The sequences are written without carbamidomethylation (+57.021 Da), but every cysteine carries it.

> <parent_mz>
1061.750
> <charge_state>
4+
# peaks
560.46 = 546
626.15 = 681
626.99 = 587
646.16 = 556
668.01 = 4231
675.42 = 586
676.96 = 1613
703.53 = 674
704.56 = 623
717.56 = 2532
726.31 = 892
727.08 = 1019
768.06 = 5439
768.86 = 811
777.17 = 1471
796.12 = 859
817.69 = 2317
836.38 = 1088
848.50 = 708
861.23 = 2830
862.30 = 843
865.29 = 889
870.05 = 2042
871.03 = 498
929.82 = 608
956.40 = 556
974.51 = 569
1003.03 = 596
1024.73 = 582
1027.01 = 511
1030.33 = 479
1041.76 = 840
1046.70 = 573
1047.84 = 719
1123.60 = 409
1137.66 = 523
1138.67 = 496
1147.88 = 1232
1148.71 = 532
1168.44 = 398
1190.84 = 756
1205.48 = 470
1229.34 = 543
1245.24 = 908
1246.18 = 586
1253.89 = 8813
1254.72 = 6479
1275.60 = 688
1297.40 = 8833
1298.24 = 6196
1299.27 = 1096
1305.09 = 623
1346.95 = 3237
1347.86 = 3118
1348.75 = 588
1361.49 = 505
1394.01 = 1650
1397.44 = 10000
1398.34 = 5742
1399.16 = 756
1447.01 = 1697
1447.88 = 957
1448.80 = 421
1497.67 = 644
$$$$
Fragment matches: 675.42 y6, 676.96 b12++, 717.56 y20+++ or b13-H2O++, 726.31 b13++, 777.17 b14++, 836.38 y24+++, 861.23 y7 or b8, 865.29 y25+++, 870.05 b16++, 974.51 y8, 1137.66 b10, 1147.88 y22++ or y33+++, 1253.89 y24++, 1297.40 y25++, 1346.95 y26++, 1397.44 y27++, 1447.01 y28++
Suggested sequence: (carb)-TNHIGHTGYLNTVTVSPDGSLCASGGKDGQAMLWDLNEGK
Reliability: 65%
Also possible: anything else, 35%

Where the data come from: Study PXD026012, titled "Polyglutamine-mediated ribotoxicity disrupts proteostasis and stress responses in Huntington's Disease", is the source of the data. Organisms in this study: Homo sapiens and Mus musculus. The sample: method: CID, ion trap MS/MS peak list (MaxQuant). Enzymatic digestion was performed using trypsin. Fragment tolerance: 0.5 m/z.